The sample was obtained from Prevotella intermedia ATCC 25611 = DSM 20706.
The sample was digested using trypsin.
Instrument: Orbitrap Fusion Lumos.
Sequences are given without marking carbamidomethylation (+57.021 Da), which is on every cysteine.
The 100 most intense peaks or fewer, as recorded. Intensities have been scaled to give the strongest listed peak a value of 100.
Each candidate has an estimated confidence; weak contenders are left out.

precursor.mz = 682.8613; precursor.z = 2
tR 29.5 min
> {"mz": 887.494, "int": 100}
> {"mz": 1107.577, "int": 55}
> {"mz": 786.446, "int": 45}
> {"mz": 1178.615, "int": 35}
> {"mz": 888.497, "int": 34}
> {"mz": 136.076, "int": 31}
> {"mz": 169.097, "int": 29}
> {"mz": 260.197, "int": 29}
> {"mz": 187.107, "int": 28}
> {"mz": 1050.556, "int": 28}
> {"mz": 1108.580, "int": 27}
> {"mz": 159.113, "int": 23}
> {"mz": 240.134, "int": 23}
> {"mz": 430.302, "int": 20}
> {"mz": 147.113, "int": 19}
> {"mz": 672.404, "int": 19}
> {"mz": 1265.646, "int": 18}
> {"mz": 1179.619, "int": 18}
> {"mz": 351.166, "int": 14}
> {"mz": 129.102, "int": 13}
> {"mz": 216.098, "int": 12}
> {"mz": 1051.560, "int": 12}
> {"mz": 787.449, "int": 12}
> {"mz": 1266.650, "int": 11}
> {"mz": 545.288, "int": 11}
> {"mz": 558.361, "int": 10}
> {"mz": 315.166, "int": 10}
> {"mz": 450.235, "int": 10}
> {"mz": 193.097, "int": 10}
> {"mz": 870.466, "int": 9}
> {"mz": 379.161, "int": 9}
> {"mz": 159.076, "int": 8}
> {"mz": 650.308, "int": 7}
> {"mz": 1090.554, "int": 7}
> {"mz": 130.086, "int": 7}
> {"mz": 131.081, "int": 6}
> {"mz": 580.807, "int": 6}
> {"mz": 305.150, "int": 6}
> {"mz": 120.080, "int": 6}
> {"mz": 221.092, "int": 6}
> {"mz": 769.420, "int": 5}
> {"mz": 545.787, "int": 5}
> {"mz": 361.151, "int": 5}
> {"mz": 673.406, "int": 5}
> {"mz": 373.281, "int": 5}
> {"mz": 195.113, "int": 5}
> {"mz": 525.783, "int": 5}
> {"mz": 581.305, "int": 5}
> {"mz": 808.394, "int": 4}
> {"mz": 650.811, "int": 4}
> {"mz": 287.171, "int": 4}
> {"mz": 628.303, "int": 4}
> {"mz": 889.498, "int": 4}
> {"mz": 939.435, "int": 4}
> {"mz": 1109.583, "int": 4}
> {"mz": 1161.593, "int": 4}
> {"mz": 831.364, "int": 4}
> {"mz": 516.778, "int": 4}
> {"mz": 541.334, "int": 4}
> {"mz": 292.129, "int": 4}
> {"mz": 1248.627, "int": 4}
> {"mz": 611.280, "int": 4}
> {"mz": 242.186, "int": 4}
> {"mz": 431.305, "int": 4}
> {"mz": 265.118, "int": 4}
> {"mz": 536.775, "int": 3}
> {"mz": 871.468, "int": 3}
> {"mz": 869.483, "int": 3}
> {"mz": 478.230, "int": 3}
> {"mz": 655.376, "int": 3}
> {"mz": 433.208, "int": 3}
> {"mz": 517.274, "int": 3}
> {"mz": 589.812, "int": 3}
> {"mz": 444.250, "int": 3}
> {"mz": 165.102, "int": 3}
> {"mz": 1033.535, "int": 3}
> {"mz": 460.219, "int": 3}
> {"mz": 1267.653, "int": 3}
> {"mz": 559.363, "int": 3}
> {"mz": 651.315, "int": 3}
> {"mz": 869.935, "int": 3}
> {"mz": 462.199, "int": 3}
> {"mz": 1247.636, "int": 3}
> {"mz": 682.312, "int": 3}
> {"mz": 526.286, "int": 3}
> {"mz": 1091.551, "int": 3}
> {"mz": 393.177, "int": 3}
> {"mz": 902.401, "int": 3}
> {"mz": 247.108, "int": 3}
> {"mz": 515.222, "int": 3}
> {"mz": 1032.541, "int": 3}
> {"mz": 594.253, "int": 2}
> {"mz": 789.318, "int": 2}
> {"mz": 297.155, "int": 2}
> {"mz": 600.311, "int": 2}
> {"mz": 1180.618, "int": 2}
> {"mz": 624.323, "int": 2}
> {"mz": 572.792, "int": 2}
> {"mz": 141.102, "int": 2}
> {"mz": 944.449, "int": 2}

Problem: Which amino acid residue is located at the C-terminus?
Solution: Lysine, written K.

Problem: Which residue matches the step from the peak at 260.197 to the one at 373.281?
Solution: They sit 113.084 apart, and that matches leucine or isoleucine (L/I) (residue mass 113.084).

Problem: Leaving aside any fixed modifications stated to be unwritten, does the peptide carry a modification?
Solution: No modifications to list.

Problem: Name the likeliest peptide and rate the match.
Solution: {"VSAGYTNNQGILK": "very strong, 99%"}

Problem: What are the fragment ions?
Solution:
- y1-H2O, 129.102
- y1-NH3, 130.086
- SA-CO internal, 131.081
- Y immonium, 136.076
- y1, 147.113
- SA internal, 159.076
- a2, 159.113
- b2-H2O, 169.097
- b2, 187.107
- GY-CO internal, 193.097
- TN internal, 216.098
- GY internal, 221.092
- b3-H2O, 240.134
- y2-H2O, 242.186
- YT-H2O internal, 247.108
- y2, 260.197
- YT internal, 265.118
- a4, 287.171
- AGY internal, 292.129
- b4-H2O, 297.155
- b4, 315.166
- YTN-H2O internal, 361.151
- y3, 373.281
- YTN internal, 379.161
- AGYT internal, 393.177
- y4, 430.302
- y4 iso1, 431.305
- y8²⁺, 444.250
- a5, 450.235
- b5-H2O, 460.219
- b5, 478.230
- y9-H2O²⁺, 516.778
- y9-H2O²⁺ iso1, 517.274
- y9²⁺, 525.783
- y9²⁺ iso1, 526.286
- y5-NH3, 541.334
- y10-H2O²⁺, 545.288
- y10-H2O²⁺ iso1, 545.787
- y5, 558.361
- y5 iso1, 559.363
- y11-H2O²⁺, 580.807
- y11-H2O²⁺ iso1, 581.305
- y11²⁺, 589.812
- y12-H2O²⁺, 624.323
- y6-NH3, 655.376
- y6, 672.404
- y6 iso1, 673.406
- y7-NH3, 769.420
- y7, 786.446
- y7 iso1, 787.449
- y8-H2O, 869.483
- y8-NH3, 870.466
- y8-NH3 iso1, 871.468
- y8, 887.494
- y8 iso1, 888.497
- y8 iso2, 889.498
- y9-H2O, 1032.541
- y9-NH3, 1033.535
- y9, 1050.556
- y9 iso1, 1051.560
- y10-NH3, 1090.554
- y10-NH3 iso1, 1091.551
- y10, 1107.577
- y10 iso1, 1108.580
- y10 iso2, 1109.583
- y11-NH3, 1161.593
- y11, 1178.615
- y11 iso1, 1179.619
- y11 iso2, 1180.618
- y12-H2O, 1247.636
- y12-NH3, 1248.627
- y12, 1265.646
- y12 iso1, 1266.650
- y12 iso2, 1267.653